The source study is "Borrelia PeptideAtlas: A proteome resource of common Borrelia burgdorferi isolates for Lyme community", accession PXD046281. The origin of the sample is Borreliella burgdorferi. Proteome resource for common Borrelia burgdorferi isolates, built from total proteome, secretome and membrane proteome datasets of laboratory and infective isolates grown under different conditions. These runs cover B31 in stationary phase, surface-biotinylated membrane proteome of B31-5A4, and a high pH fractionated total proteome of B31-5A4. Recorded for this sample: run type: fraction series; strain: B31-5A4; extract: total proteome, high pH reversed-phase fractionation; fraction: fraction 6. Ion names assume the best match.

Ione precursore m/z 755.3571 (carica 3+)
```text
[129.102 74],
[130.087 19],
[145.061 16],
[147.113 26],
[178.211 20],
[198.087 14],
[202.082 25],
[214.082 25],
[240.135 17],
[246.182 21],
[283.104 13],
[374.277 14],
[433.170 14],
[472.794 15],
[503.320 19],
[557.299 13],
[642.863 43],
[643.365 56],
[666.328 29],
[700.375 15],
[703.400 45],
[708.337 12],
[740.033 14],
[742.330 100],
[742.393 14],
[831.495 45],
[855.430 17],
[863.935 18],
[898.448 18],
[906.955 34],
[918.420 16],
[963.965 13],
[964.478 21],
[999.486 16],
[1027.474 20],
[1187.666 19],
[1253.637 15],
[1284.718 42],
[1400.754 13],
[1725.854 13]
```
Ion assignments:
y1 +K	147.113
y2 +V	246.182
y3 +K	374.277
y4 +E	503.320
y6 +AE	703.400
y7 +K	831.495
y8 2+ +I	472.794
y10 +NE	1187.666
y11 +P	1284.718
y11 2+	642.863
y12 2+ +D	700.375
y1-H2O	129.102
y1-NH3	130.087
y15-CH4SO	1725.854
y11 2+ M+1	643.365
Best hit: [Acetyl]-GSSNSENM[Oxidation]DPNEIKAEEKVK (90%)
Modifications: acetylation on the N-terminus and oxidation on M8
Molecular formula: C91H150N26O39S
Theoretical neutral mass: 2263.0274 Da
Precursor error: +9.7 ppm
Intensity explained: 47%
Backbone bonds with an ion: 10 of 19
Measured neutral mass: 2263.049 Da
Order not shown by the fragments: G1-M8, N11-E12, A15-E16